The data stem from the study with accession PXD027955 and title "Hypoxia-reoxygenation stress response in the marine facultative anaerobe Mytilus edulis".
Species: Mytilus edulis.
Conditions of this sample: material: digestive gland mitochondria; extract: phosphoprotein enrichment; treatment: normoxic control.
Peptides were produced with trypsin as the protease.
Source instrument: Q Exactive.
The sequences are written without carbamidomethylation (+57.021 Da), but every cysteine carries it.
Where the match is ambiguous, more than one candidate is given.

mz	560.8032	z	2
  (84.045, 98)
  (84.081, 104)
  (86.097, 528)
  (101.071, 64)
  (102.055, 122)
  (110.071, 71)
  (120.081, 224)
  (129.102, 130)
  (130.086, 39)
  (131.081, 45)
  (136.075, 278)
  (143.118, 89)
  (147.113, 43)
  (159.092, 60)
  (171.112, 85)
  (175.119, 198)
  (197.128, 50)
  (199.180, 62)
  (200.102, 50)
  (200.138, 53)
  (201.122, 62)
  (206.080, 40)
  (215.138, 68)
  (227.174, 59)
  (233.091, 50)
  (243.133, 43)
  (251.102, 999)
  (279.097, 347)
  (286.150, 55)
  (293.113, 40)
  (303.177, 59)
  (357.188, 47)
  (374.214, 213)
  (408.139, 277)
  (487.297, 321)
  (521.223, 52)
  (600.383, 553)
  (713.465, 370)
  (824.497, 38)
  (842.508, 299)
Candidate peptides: {"DYEILLAQR": "very high, 99%"}
PTMs: none | Chemical formula: C50H81N13O16 | Share of listed intensity explained: 82% | Backbone bonds with an ion: 7 of 8 | Observed mass: 1119.592 Da | Residues whose order the peaks leave open: D1-Y2
Matched peaks: y1 (175.119) | y2 (303.177) | y3 (374.214) | y4 (487.297) | y5 (600.383) | y6 (713.465) | y7 (842.508) | b2 (279.097) | b3 (408.139) | b4 (521.223) | y2-NH3 (286.150) | y3-NH3 (357.188) | y7-H2O (824.497) | a2 (251.102) | int IL-CO (199.180) | int AQ (200.102) | int EI-CO (215.138) | int IL (227.174) | int EI (243.133) | int YE (293.113) | immonium E-H2O (84.045) | immonium L/I (86.097) | immonium Q (101.071) | immonium E (102.055) | immonium Y (136.075)